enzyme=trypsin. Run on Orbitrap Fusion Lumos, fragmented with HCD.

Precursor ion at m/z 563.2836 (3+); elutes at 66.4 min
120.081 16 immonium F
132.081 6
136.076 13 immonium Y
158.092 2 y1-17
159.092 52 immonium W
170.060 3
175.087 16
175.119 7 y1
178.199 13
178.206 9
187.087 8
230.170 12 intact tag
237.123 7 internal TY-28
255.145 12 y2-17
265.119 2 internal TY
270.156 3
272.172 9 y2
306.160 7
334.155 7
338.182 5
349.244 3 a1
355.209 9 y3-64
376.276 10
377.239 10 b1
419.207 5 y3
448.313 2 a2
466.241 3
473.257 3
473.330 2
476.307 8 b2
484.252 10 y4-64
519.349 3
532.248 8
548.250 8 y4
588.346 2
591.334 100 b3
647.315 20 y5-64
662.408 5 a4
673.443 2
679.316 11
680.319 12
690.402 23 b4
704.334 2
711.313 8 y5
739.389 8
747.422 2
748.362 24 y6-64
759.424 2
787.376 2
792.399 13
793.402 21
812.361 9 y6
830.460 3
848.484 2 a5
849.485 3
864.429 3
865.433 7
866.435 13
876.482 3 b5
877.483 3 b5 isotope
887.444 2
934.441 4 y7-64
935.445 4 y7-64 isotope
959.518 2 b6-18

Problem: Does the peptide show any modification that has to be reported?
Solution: Yes, the peptide is modified: a TMT 6/10/11-plex tag on the N-terminus and oxidation on M9.

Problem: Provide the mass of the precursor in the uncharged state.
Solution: Applying (m/z − 1.00728) × 3 yields 1686.829 Da.

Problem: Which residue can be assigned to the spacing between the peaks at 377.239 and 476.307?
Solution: The distance between the peaks is 99.068, which fits the residue mass of valine (V), 99.068.

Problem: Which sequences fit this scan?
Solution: [TMT6plex]-FVDVWTYEM[Oxidation]PR
Confidence: 0.99